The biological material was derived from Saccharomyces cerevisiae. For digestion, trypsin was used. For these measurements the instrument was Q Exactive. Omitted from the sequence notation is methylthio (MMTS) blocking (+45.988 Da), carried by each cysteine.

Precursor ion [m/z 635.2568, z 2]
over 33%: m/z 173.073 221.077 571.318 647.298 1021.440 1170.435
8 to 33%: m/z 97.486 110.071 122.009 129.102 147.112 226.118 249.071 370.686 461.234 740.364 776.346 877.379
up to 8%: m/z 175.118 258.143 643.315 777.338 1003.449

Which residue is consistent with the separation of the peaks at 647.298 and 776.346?
The gap amounts to 129.048; the matching residue is glutamate (E) at residue mass 129.043.

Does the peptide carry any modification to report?
No reportable modification.

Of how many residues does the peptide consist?
It has 12 residues.

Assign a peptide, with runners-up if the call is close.
VCGSTEGENAEK (confidence 99%)

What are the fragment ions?
* 147.11 = y1
* 461.23 = y4
* 647.30 = y6
* 776.35 = y7
* 877.38 = y8
* 1021.44 = y10
* 1170.44 = y11
* 249.07 = b2
* 129.10 = y1-H2O
* 258.14 = y2-H2O
* 221.08 = a2

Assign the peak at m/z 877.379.
Ion: y8. m/z: 877.379. Corresponds to the last 8 residues (TEGENAEK), charge 1+.